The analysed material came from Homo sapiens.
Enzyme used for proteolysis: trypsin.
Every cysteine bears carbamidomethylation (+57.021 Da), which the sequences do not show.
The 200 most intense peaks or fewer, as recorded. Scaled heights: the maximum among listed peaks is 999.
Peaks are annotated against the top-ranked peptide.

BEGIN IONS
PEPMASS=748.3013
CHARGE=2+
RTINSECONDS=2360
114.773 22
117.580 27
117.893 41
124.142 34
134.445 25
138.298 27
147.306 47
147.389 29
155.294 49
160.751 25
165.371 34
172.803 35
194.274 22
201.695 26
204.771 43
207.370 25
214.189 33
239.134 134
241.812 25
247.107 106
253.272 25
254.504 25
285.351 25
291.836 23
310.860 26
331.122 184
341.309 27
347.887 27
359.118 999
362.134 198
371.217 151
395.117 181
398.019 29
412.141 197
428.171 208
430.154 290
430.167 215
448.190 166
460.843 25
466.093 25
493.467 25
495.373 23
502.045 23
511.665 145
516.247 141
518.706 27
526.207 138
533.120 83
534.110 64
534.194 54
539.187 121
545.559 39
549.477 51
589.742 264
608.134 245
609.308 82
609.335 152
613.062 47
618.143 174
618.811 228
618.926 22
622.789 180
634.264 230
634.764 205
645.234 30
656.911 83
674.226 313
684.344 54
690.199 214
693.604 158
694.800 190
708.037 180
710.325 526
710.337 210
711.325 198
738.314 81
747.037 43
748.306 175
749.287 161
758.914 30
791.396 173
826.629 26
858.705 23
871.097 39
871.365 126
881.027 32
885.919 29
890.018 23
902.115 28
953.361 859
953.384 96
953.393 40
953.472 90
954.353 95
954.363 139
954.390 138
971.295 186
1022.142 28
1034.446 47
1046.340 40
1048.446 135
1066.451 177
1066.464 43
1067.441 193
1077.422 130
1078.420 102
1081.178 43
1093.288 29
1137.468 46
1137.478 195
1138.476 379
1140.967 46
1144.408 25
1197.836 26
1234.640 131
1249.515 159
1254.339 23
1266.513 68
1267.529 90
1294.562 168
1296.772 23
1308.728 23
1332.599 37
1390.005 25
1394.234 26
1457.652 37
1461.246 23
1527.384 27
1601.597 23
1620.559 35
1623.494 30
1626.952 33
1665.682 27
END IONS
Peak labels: 331.12 a_3+ | 359.12 b_3+ | 412.14 b_4-H2O+ | 430.15 b_4+ | 526.21 b_5-NH3+ | 710.33 y_5+ | 711.33 y_5+ M+1 | 953.36 y_6+ | 1066.45 y_7+ | 1137.48 y_8+ | 1266.51 y_9+
Proposed peptides:
  DNEALY(ph)DICFR (prob. 98%)
Molecular formula: C61H91N16O24PS
Calculated mass: 1494.5850 Da
Error: +2.0 ppm
Matched intensity: 27%
Cleavages seen: 5 of 10
Observed mass: 1494.588 Da
Termini: one end was not made by the enzyme